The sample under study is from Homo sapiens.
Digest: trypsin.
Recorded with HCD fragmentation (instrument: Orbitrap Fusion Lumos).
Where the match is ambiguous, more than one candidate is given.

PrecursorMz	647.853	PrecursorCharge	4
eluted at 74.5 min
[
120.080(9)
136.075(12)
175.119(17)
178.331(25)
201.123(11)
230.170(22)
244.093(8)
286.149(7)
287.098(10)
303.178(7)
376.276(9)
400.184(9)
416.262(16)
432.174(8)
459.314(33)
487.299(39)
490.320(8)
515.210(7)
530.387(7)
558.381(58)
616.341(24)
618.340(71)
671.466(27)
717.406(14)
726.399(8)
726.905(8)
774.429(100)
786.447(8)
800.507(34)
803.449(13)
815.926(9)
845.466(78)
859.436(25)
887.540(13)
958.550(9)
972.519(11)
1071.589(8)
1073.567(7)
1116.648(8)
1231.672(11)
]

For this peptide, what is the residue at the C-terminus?
The residue is arginine (R).

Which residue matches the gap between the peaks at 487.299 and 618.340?
They sit 131.041 apart, and that matches methionine (M) (residue mass 131.040).

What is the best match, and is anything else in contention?
1) TK[TMT6plex]VIESTQDLGNDLAGVMALQR [0.99]

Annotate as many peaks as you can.
y1 (175.119), whole tag (230.170), int(QD) (244.093), y2-17 (286.149), int(GND) (287.098), y2 (303.178), int(DLGN) (400.184), y3 (416.262), int(STQD) (432.174), b2 (459.314), y4 (487.299), a3 (530.387), b3 (558.381), b9^2+ (616.341), y5 (618.340), b4 (671.466), y6 (717.406), y7 (774.429), b5 (800.507), b13^2+ (815.926), y8 (845.466), b6 (887.540), y9 (958.550), b8 (1116.648), b9 (1231.672)

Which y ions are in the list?
y1, y2, y3, y4, y5, y6, y7, y8 and y9.